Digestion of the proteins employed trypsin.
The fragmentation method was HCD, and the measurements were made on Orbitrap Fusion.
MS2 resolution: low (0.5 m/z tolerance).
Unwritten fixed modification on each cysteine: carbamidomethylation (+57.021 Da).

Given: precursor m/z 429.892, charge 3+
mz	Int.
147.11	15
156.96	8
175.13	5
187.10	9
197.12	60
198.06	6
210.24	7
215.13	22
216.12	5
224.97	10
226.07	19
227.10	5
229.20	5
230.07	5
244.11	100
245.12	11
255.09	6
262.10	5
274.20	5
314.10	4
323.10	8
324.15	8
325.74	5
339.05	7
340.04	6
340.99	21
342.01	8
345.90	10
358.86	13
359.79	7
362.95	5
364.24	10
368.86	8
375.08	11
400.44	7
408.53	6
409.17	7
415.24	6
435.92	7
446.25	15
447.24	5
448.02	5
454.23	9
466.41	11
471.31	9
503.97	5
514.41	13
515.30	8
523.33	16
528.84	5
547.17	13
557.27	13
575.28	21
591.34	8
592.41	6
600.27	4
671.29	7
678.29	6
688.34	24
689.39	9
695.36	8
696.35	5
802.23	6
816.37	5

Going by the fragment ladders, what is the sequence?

Charge 3+ and m/z 429.892 put the neutral mass of the precursor at 1286.654 Da.

The y-ion series, read from the C-terminus, with a start of 19.018 (water plus a proton):
y1 147.11: +128.09 = K/Q
y2 244.11: +97.00 = P
y3 375.08: +130.97 = M
y4 446.25: +71.17 = A
y5 575.28: +129.03 = E
y6 688.34: +113.06 = L/I
y7 816.37: +128.03 = K/Q
Between the last y ion and the whole peptide (MH+): 471.29 = residues left unassigned

These singly charged ions give only part of the sequence: (471.29 Da)(K/Q)LEAMP(K/Q). L = Leu or Ile.

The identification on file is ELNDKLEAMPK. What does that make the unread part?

ELND accounts for the 471.29 gap (calc. 471.197).
The whole peptide comes to 1286.654 Da, against 1286.654 measured.

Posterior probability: 0.99
What each peak is: 147.11 = y1, 215.13 = a2, 226.07 = y2-H2O or b2-NH3, 244.11 = y2, 375.08 = y3, 446.25 = y4, 447.24 = y4 13C, 454.23 = b4-H2O, 466.41 = y8(2+), 557.27 = y5-H2O, 575.28 = y5, 600.27 = b5, 688.34 = y6, 689.39 = y6 13C, 695.36 = b6-H2O, 816.37 = y7